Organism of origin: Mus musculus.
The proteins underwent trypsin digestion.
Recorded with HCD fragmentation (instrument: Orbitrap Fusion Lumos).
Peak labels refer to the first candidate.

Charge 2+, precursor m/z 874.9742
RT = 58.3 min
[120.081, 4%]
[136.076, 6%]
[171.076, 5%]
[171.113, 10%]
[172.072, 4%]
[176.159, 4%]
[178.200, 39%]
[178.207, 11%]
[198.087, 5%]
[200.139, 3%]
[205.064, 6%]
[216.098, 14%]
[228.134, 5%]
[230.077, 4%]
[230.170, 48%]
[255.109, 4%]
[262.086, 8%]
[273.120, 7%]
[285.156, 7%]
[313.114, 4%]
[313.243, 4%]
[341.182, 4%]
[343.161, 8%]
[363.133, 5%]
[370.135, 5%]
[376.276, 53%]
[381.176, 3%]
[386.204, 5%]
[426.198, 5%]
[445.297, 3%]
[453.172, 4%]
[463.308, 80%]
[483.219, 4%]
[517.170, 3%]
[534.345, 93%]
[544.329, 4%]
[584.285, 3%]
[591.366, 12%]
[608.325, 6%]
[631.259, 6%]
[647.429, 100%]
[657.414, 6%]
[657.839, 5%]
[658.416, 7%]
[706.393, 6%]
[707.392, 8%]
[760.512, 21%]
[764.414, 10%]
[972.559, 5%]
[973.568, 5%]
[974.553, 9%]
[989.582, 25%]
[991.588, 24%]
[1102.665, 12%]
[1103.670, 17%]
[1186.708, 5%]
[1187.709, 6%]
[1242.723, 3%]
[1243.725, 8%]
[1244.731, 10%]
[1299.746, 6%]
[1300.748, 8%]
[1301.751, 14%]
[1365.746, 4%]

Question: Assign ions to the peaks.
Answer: y4 at 647.429; y3 at 534.345; y2 at 463.308; y1 at 376.276; intact tag at 230.170; y7 at 989.582; y5 at 760.512; internal NT at 216.098; y8 at 1102.665; b2 at 171.113; internal LDN at 343.161; internal GGM[+15.9949] at 262.086; y11-CH4SO isotope at 1300.748; internal GNT at 273.120; b3 at 285.156; y11-CH4SO at 1299.746; internal GM[+15.9949] at 205.064; b5-NH3 at 426.198; internal NT-H2O at 198.087; b4 at 386.204; internal NI at 228.134; y7-NH3 isotope at 973.568; y7-NH3 at 972.559; internal TGGM[+15.9949] at 363.133; b6-NH3 at 483.219; internal GNT-H2O at 255.109; internal GN at 172.072; internal DN at 230.077; y10-CH4SO at 1242.723; y2-H2O at 445.297; internal NI-CO at 200.139

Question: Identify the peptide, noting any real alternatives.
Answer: IGNTGGM[+15.9949]LDNILASK[+229.1629] (confidence 0.99)

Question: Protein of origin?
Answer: ATP-citrate synthase (Acly, Q91V92), residues 626 to 640.

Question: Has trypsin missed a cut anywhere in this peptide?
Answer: No.